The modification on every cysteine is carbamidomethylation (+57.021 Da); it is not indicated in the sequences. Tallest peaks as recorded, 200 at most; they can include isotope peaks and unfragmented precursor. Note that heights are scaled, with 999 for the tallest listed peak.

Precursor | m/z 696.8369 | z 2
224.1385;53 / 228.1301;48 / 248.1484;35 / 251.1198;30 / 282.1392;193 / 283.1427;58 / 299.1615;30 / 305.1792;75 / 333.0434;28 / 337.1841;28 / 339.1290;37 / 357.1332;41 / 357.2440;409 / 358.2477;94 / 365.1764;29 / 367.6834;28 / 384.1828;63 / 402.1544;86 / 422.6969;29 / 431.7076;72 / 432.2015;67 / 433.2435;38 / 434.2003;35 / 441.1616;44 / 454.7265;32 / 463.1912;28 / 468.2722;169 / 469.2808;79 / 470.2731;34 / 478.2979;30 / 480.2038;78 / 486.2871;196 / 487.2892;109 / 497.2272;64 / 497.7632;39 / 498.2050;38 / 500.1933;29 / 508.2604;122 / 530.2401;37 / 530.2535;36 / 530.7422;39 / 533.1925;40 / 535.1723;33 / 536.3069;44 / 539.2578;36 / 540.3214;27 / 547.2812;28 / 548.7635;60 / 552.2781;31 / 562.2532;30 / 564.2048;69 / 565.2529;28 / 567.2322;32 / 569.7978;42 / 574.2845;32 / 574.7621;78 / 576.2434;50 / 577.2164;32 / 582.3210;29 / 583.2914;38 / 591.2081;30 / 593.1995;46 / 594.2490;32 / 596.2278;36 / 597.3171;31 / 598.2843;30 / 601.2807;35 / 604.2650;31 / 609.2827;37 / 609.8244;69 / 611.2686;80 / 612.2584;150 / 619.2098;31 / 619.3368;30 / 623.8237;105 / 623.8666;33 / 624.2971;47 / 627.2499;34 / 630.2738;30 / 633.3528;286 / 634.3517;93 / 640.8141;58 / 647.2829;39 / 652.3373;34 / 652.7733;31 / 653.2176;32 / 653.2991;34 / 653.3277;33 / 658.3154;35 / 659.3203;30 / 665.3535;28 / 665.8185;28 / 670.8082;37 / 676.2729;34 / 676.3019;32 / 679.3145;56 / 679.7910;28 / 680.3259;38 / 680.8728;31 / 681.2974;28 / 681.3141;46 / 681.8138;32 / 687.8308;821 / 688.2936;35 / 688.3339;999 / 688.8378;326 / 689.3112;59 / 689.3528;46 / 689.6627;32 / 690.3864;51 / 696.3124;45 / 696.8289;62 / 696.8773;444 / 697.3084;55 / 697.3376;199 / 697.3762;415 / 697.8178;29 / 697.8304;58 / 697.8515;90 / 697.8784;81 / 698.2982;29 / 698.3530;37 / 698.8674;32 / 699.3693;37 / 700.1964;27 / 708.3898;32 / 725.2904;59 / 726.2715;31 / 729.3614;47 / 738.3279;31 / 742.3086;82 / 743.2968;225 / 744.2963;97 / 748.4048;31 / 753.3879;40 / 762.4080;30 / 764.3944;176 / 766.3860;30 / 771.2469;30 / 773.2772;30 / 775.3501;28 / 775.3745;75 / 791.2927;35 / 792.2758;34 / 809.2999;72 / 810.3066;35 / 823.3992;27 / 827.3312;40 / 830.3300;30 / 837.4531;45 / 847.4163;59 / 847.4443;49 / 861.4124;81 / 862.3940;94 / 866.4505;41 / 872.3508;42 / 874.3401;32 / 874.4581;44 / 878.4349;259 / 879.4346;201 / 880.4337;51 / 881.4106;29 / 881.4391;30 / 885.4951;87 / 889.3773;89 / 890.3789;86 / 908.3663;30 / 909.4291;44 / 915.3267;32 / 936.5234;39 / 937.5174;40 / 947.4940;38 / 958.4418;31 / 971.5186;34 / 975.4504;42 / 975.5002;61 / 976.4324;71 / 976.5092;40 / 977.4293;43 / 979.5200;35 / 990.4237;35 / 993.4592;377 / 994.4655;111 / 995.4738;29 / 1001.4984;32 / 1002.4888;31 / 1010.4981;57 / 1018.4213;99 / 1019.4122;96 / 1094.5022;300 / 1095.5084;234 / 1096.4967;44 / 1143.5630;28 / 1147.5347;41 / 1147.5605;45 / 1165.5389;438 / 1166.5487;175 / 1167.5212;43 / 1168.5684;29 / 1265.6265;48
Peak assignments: {"357.2440": "y3", "486.2871": "y4", "633.3528": "y5", "764.3944": "y6", "878.4349": "y7", "993.4592": "y8", "1094.5022": "y9", "1165.5389": "y10", "228.1301": "b2", "468.2722": "y4-H2O", "861.4124": "y7-NH3", "975.4504": "y8-H2O", "976.4324": "y8-NH3", "1147.5347": "y10-H2O", "574.7621": "y10-NH3²⁺", "624.2971": "y11-NH3²⁺", "282.1392": "b3-NH3", "497.2272": "b5-H2O", "498.2050": "b5-NH3", "611.2686": "b6-H2O", "612.2584": "b6-NH3", "742.3086": "b7-H2O", "743.2968": "b7-NH3", "889.3773": "b8-H2O", "1018.4213": "b9-H2O", "1019.4122": "b9-NH3", "687.8308": "prec-H2O²⁺", "688.3339": "prec-NH3²⁺", "402.1544": "internal-ATDN", "283.1427": "b3-NH3 M+1", "358.2477": "y3 M+1", "487.2892": "y4 M+1", "634.3517": "y5 M+1", "688.8378": "prec-NH3²⁺ M+1", "744.2963": "b7-NH3 M+1", "879.4346": "y7 M+1", "880.4337": "y7 M+2", "881.4391": "y7 M+3", "890.3789": "b8-H2O M+1", "977.4293": "y8-NH3 M+1", "994.4655": "y8 M+1", "995.4738": "y8 M+2", "1095.5084": "y9 M+1", "1166.5487": "y10 M+1"}
Hits:
* QVATDNMFEPLK	almost certain
Mods: none
Elemental formula: C61H97N15O20S
Residues whose order the peaks leave open: Q1-V2, P10-K12

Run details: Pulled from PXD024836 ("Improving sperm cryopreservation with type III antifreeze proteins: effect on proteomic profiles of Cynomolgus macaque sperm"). Sample conditions: organism: Macaca fascicularis; material: sperm. The enzyme used for digestion was trypsin. For these measurements the instrument was timsTOF Pro.